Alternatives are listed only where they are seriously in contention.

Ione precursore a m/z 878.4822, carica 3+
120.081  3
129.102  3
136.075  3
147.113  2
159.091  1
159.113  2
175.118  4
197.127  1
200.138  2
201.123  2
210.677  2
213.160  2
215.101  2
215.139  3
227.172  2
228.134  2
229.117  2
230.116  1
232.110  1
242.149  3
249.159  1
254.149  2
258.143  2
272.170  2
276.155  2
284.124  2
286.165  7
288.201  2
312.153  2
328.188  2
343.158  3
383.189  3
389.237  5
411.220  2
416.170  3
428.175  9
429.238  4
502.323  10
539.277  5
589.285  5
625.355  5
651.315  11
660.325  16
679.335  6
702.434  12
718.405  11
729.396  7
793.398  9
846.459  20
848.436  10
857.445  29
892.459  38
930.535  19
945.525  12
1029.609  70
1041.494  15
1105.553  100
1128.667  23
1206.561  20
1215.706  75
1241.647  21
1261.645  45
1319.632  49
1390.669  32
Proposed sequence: LTGM(+15.99)AFRVPTNDVSVVDLTVLLEK - secure, 99%
Chemical formula: C117H197N29O37S
Explained intensity: 49%
Bonds covered: 13 of 23
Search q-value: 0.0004
Neutral mass: 2632.425 Da
Marked peaks:
120.081  3 F immonium
129.102  3 y1-18
136.075  3 ?
147.113  2 y1
159.091  1 ?
159.113  2 ?
175.118  4 ?
197.127  1 b2-18
200.138  2 ?
201.123  2 internal-TV
210.677  2 ?
213.160  2 internal-VL
215.101  2 internal-DV
215.139  3 b2
227.172  2 internal-LL
228.134  2 ?
229.117  2 internal-DL
230.116  1 ?
232.110  1 ?
242.149  3 ?
249.159  1 ?
254.149  2 b3-18
258.143  2 y2-18
272.170  2 ?
276.155  2 y2
284.124  2 ?
286.165  7 ?
288.201  2 ?
312.153  2 ?
328.188  2 ?
343.158  3 ?
383.189  3 ?
389.237  5 y3
411.220  2 ?
416.170  3 ?
428.175  9 internal-PTND
429.238  4 ?
502.323  10 y4
539.277  5 ?
589.285  5 ?
625.355  5 ?
651.315  11 b12-18^2
660.325  16 b12^2
679.335  6 ?
702.434  12 y6
718.405  11 ?
729.396  7 b7-64
793.398  9 b7
846.459  20 ?
848.436  10 ?
857.445  29 ?
892.459  38 b8
930.535  19 y8
945.525  12 ?
1029.609  70 y9
1041.494  15 ?
1105.553  100 ?
1128.667  23 y10
1206.561  20 ?
1215.706  75 y11
1241.647  21 ?
1261.645  45 ?
1319.632  49 b12
1390.669  32 ?
Apparently also in the isolation window: ITDGALVVVDC(+57.02)VEGVC(+57.02)VQTETVLR/3 at m/z 878.11, with 175.118 (y1) | 288.201 (y2) | 718.405 (y6) | 846.459 (y7) | 945.525 (y8) | 1105.553 (y9) | 1261.645 (y11)

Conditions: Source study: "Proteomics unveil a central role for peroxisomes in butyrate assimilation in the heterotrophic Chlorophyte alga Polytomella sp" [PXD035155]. Sample species: Polytomella sp. SAG 198.80. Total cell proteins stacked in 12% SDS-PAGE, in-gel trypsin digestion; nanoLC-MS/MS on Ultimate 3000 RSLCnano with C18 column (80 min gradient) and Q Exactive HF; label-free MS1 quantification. Experimental condition: strain: SAG 198.80; material: cells; medium: HBP medium with butyrate (1 gC/L); time: exponential growth phase. Proteins were cut into peptides with trypsin. Measured on Q Exactive HF.